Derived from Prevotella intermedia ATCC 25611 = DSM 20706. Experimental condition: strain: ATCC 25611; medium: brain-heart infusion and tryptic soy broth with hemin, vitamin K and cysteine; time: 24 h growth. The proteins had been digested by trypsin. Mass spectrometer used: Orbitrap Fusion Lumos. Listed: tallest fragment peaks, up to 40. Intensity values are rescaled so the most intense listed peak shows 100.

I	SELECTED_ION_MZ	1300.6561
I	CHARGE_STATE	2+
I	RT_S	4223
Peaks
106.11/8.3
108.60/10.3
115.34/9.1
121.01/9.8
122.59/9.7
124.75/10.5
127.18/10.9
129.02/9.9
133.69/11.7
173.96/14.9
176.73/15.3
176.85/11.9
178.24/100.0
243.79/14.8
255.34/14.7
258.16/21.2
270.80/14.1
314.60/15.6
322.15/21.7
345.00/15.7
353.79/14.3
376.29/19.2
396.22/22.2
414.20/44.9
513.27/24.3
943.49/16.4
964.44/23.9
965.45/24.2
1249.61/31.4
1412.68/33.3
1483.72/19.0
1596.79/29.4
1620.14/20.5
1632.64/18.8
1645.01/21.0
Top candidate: DLQGVINSLLAYSVVYNSNIDM(+15.99)R
Probability correct: 60%
Peak annotations: b4 (414.20); y12-CH4SO (1412.68); y11-CH4SO (1249.61); b5 (513.27); y2 (322.15); y2-CH4SO (258.16); y13-CH4SO (1483.72)